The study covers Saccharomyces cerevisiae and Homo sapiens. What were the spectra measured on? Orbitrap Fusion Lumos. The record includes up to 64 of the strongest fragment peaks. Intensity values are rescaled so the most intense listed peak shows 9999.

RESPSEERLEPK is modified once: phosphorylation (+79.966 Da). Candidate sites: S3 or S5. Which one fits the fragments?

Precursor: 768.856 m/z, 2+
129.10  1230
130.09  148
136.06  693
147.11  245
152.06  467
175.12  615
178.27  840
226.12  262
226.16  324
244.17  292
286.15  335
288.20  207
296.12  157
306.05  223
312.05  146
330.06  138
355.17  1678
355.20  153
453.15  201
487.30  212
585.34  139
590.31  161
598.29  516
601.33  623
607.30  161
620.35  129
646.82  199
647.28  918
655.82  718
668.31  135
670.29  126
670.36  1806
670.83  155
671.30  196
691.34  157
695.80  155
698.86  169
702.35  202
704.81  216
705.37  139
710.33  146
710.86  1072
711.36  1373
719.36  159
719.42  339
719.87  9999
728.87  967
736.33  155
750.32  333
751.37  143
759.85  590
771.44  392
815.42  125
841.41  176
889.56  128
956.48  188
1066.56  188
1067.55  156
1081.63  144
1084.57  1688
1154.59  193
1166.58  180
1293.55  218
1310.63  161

The site that agrees with b3 at 453.15 and y9 at 1084.57 is S3 and not S5. Position of the modification: S3. Written out: RES(+79.97)PSEERLEPK.

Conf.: 0.99
Peaks accounted for: 129.10 is y1-H2O | 130.09 is y1-NH3 | 147.11 is y1 | 226.16 is y2-H2O | 244.17 is y2 | 286.15 is b2 | 355.17 is b3-H3PO4 | 355.20 is y3-H2O | 453.15 is b3 | 598.29 is b10-H3PO4(2+) | 646.82 is b11-H3PO4(2+) | 647.28 is b10(2+) | 668.31 is b6-H3PO4 | 695.80 is b11(2+) | 719.87 is precursor-H3PO4(2+) | 759.85 is precursor-H2O(2+) | 771.44 is y6 | 1067.55 is y9-NH3 | 1084.57 is y9 | 1293.55 is b10